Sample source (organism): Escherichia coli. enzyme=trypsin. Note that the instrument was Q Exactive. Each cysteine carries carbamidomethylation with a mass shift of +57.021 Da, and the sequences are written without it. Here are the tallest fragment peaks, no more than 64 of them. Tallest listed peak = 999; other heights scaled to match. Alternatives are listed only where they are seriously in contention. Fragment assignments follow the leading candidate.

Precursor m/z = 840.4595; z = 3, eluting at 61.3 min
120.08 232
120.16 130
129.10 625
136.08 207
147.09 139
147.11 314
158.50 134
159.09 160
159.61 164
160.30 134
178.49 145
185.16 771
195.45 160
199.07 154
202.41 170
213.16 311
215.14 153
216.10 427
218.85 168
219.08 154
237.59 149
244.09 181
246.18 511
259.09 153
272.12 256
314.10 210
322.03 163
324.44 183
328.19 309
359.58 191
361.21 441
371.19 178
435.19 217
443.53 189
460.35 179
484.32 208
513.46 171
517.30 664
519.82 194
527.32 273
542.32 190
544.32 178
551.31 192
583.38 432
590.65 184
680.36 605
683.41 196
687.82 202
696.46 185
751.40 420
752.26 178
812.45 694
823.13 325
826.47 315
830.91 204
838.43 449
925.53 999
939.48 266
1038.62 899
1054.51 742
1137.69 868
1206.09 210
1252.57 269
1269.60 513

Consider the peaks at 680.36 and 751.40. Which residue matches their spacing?
Difference 71.04, in line with alanine (A) (residue mass 71.04).

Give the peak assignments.
925.53 is b(9)+ | 1038.62 is b(10)+ | 1137.69 is b(11)+ | 185.16 is a(2)+ | 1054.51 is y(10)+ | 812.45 is b(8)+ | 517.30 is y(5)+ | 129.10 is y(1)-H2O+ | 680.36 is y(6)+ | 1269.60 is y(12)+ | 246.18 is y(2)+ | 838.43 is y(8)+ | 361.21 is y(3)+ | 216.10 is int(SQ) | 751.40 is y(7)+ | 147.11 is y(1)+ | 213.16 is b(2)+ | 328.19 is b(3)+ | 1252.57 is y(12)-NH3+ | 939.48 is y(9)+ | 272.12 is int(GVD) | 435.19 is int(YGVD) | 484.32 is int(KEIL) | 136.08 is imm(Y) | 683.41 is b(7)+ | 519.82 is b(10)++ | 244.09 is int(QD) | 371.19 is int(GVDV)

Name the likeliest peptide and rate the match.
1. LVDAGVKEILVISQDTSAYGVDVK | very strong, 99%